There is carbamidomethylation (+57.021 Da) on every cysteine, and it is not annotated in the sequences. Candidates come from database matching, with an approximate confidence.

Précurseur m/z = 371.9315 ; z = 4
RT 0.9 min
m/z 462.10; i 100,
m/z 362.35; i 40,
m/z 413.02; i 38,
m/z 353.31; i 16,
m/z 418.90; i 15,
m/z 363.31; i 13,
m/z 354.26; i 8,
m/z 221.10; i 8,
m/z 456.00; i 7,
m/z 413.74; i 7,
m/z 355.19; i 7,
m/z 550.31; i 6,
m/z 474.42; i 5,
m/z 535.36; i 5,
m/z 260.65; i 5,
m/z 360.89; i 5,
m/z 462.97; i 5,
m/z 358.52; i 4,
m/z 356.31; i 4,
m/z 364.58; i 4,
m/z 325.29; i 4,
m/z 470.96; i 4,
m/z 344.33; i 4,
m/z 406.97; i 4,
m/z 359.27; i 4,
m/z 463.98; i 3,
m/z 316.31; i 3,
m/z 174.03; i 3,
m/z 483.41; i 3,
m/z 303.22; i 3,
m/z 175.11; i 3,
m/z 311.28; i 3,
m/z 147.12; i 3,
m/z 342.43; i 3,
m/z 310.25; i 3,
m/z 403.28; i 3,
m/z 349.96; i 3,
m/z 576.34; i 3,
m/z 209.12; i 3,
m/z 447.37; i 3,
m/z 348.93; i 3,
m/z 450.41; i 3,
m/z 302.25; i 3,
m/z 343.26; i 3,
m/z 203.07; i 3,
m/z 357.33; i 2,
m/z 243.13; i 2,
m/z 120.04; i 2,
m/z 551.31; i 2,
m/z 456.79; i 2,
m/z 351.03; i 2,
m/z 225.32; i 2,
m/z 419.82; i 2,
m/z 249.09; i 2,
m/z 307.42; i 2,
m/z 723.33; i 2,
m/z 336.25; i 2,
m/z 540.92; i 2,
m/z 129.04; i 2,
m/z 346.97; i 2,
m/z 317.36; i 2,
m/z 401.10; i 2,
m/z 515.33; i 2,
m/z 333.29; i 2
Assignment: TFRDELFEHYK (99%)
Elemental formula: C69H97N17O20
Intensity explained: 53%
Order not fixed by the main ion series: R3-E5, E8-H9
Annotated peaks:
m/z 462.10; i 100; id y10³⁺,
m/z 362.35; i 40; id y5²⁺,
m/z 413.02; i 38; id y9³⁺,
m/z 353.31; i 16; id y5-H2O²⁺,
m/z 418.90; i 15; id y6²⁺,
m/z 363.31; i 13; id ?,
m/z 354.26; i 8; id ?,
m/z 221.10; i 8; id ?,
m/z 456.00; i 7; id ?,
m/z 413.74; i 7; id ?,
m/z 355.19; i 7; id ?,
m/z 550.31; i 6; id ?,
m/z 474.42; i 5; id ?,
m/z 535.36; i 5; id ?,
m/z 260.65; i 5; id ?,
m/z 360.89; i 5; id ?,
m/z 462.97; i 5; id ?,
m/z 358.52; i 4; id ?,
m/z 356.31; i 4; id ?,
m/z 364.58; i 4; id ?,
m/z 325.29; i 4; id ?,
m/z 470.96; i 4; id ?,
m/z 344.33; i 4; id ?,
m/z 406.97; i 4; id ?,
m/z 359.27; i 4; id ?,
m/z 463.98; i 3; id ?,
m/z 316.31; i 3; id ?,
m/z 174.03; i 3; id ?,
m/z 483.41; i 3; id ?,
m/z 303.22; i 3; id ?,
m/z 175.11; i 3; id ?,
m/z 311.28; i 3; id ?,
m/z 147.12; i 3; id y1,
m/z 342.43; i 3; id ?,
m/z 310.25; i 3; id y2,
m/z 403.28; i 3; id ?,
m/z 349.96; i 3; id ?,
m/z 576.34; i 3; id y4,
m/z 209.12; i 3; id ?,
m/z 447.37; i 3; id ?,
m/z 348.93; i 3; id ?,
m/z 450.41; i 3; id ?,
m/z 302.25; i 3; id ?,
m/z 343.26; i 3; id ?,
m/z 203.07; i 3; id ?,
m/z 357.33; i 2; id ?,
m/z 243.13; i 2; id ?,
m/z 120.04; i 2; id immonium F,
m/z 551.31; i 2; id ?,
m/z 456.79; i 2; id ?,
m/z 351.03; i 2; id ?,
m/z 225.32; i 2; id ?,
m/z 419.82; i 2; id ?,
m/z 249.09; i 2; id b2,
m/z 307.42; i 2; id ?,
m/z 723.33; i 2; id y5,
m/z 336.25; i 2; id ?,
m/z 540.92; i 2; id ?,
m/z 129.04; i 2; id ?,
m/z 346.97; i 2; id ?,
m/z 317.36; i 2; id ?,
m/z 401.10; i 2; id ?,
m/z 515.33; i 2; id ?,
m/z 333.29; i 2; id ?

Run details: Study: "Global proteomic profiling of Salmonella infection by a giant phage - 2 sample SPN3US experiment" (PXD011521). Cells pelleted and boiled in SDS buffer; SDS-PAGE with six gel slices per lane; TCEP reduction, iodoacetamide alkylation, trypsin digestion; label-free HPLC-ESI-MS/MS on an LTQ Orbitrap Velos Pro. The sample was digested using trypsin. Instrument of acquisition: LTQ Orbitrap Velos. Low-resolution MS/MS; allow 0.5 m/z on fragment masses.